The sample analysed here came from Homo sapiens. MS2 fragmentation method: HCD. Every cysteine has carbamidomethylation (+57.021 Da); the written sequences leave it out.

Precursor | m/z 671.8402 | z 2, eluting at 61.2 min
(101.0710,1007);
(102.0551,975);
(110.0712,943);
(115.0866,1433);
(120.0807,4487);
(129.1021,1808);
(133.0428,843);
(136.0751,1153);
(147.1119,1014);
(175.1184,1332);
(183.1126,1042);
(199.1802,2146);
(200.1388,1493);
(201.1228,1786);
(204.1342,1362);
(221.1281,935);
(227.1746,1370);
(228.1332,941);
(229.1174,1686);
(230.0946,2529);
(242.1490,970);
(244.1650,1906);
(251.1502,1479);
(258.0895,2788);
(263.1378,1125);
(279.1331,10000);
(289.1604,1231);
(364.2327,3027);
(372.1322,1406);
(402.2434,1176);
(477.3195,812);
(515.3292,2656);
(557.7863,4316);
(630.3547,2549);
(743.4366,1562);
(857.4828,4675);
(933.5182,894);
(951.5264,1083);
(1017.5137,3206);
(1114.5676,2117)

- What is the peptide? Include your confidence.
  LDPCNLDLINR
Posterior probability: 0.99
Next best: none

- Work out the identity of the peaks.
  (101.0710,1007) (unknown);
(102.0551,975) (unknown);
(110.0712,943) (unknown);
(115.0866,1433) (unknown);
(120.0807,4487) (unknown);
(129.1021,1808) (unknown);
(133.0428,843) (imm C(cam));
(136.0751,1153) (unknown);
(147.1119,1014) (unknown);
(175.1184,1332) (y1+);
(183.1126,1042) (unknown);
(199.1802,2146) (unknown);
(200.1388,1493) (unknown);
(201.1228,1786) (a2+);
(204.1342,1362) (unknown);
(221.1281,935) (unknown);
(227.1746,1370) (unknown);
(228.1332,941) (unknown);
(229.1174,1686) (b2+);
(230.0946,2529) (unknown);
(242.1490,970) (unknown);
(244.1650,1906) (unknown);
(251.1502,1479) (unknown);
(258.0895,2788) (unknown);
(263.1378,1125) (unknown);
(279.1331,10000) (unknown);
(289.1604,1231) (y2+);
(364.2327,3027) (unknown);
(372.1322,1406) (internal-PCN);
(402.2434,1176) (y3+);
(477.3195,812) (unknown);
(515.3292,2656) (y4+);
(557.7863,4316) (y9++);
(630.3547,2549) (y5+);
(743.4366,1562) (y6+);
(857.4828,4675) (y7+);
(933.5182,894) (unknown);
(951.5264,1083) (unknown);
(1017.5137,3206) (y8+);
(1114.5676,2117) (y9+)

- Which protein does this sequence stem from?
  Choline transporter-like protein 1 (SLC44A1, Q8WWI5), residues 95 to 105.

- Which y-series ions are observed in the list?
  y1, y2, y3, y4, y5, y6, y7, y8 and y9.

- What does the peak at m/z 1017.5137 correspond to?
  The identity of the m/z 1017.5137 peak is y8+: the last 8 residues (CNLDLINR), charge 1+.

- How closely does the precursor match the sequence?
  Referenced to the computed m/z of 671.8428, the error is -3.9 ppm.